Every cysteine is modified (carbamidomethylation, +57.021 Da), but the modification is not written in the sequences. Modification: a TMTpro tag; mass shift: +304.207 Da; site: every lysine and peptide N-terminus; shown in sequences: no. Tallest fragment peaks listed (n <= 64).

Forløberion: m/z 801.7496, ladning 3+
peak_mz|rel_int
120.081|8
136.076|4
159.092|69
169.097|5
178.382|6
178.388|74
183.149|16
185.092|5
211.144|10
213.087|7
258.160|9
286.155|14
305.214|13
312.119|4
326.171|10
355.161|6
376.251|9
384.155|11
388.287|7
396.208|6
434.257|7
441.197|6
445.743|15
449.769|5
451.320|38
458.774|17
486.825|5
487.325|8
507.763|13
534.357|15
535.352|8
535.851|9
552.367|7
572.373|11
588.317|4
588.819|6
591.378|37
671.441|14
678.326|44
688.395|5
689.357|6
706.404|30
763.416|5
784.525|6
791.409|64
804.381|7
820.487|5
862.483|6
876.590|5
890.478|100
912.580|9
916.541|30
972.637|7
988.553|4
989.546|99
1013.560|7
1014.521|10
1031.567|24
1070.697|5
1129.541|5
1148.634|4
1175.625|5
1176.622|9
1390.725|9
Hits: {"EEDLVVWVDPLDGT(+79.97)K": 0.99}
Formula: C93[13C]14H170N19[15N]4O36P
Matched intensity: 71%
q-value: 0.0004
Protein match: 3'(2'),5'-bisphosphate nucleotidase 1 (Bpnt1, Q9Z0S1)
Location: 109-123
Taxon: Mus musculus
Precursor neutral mass: 2402.227 Da
Residues the ladder does not order: E2-D3, P10-L11, G13-T14
Peak labels: 451.320 y1 | 689.357 y3 | 804.381 y4 | 1014.521 y6 | 507.763 y6++ | 1129.541 y7 | 434.257 b1 | 678.326 b3 | 791.409 b4 | 890.478 b5 | 989.546 b6 | 1175.625 b7 | 534.357 y2-H3PO4 | 591.378 y3-H3PO4 | 706.404 y4-H3PO4 | 916.541 y6-H3PO4 | 458.774 y6-H3PO4++ | 1031.567 y7-H3PO4 | 763.416 a4 | 862.483 a5 | 183.149 PL-CO internal | 185.092 DP-CO internal | 211.144 PL internal | 213.087 DP internal | 258.160 VW-CO internal | 286.155 VW internal | 326.171 DPL internal | 441.197 DPLD internal | 159.092 imm. W | 305.214 tag ion | 535.352 y2-H3PO4 isotope

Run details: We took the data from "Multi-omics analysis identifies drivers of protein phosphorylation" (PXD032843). The specimen is from Mus musculus. The sample: strain: Collaborative Cross strains (mixed in multiplex); material: kidney; treatment: fasted 6 hours; extract: Fe-NTA phosphopeptide enrichment; multiplexed samples: male and female mice of 58 Collaborative Cross strains plus pooled reference. Protease for the digest: trypsin. Peptides were fragmented with HCD.